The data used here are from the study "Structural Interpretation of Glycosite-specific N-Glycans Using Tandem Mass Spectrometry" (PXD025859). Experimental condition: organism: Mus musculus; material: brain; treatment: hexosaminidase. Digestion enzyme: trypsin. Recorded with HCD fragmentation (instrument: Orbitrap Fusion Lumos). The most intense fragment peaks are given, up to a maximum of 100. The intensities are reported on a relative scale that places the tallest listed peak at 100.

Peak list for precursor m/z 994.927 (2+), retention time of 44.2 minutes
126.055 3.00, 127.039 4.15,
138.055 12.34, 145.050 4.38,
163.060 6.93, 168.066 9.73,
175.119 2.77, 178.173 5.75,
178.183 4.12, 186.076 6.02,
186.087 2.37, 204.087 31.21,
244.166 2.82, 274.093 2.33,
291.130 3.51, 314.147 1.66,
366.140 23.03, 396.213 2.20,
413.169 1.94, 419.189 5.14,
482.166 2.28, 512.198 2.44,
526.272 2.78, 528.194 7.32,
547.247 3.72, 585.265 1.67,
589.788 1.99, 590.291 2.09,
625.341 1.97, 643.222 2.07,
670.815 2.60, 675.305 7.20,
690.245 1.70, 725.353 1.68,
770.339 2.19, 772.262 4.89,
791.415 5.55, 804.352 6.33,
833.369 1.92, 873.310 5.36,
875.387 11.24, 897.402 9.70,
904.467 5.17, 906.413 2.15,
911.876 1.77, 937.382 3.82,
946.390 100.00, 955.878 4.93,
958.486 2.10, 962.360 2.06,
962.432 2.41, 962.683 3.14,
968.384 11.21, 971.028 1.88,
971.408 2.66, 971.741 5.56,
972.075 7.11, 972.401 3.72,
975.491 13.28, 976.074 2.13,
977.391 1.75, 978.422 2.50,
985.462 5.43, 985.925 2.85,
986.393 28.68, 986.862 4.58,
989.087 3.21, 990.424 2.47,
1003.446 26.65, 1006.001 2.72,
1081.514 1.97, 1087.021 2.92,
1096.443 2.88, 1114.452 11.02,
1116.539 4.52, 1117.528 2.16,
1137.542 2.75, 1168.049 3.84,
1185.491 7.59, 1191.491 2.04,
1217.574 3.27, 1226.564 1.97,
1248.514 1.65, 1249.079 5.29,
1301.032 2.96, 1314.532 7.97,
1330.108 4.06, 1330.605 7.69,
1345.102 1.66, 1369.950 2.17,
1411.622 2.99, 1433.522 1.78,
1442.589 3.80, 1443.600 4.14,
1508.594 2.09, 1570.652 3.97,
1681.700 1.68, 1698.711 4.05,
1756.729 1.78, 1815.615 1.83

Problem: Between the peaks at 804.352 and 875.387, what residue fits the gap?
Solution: Between the peaks lies a gap of 71.035, matching alanine (A), for which the residue mass is 71.037.

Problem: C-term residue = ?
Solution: Serine (S)

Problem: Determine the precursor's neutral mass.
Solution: 1987.839 Da. Working: subtract the proton mass 1.00728 from the m/z, then multiply by 2.

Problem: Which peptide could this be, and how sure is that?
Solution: GPEEDDETIQAEQQQGQS
How sure: almost certain

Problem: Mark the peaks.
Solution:
mz,ion
291.13,y3
419.19,y4
547.25,y5
675.31,y6
804.35,y7
875.39,y8
1003.45,y9
1116.54,y10
1217.57,y11
413.17,b4
528.19,b5
643.22,b6
772.26,b7
873.31,b8
986.39,b9
1114.45,b10
1185.49,b11
1314.53,b12
1442.59,b13
1570.65,b14
1698.71,b15
968.38,b9-H2O
1096.44,b10-H2O
314.15,internal QQG
1443.60,b13 13C

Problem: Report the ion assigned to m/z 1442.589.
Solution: That's b13 at m/z 1442.589, in other words the first 13 residues (GPEEDDETIQAEQ), charge 1+.

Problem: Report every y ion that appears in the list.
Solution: y3, y4, y5, y6, y7, y8, y9, y10 and y11.

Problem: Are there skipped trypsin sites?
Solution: No site was missed.

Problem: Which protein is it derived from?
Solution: Evolutionarily conserved signaling intermediate in Toll pathway, mitochondrial (Ecsit, Q9QZH6, Mus musculus), residues 418 to 435.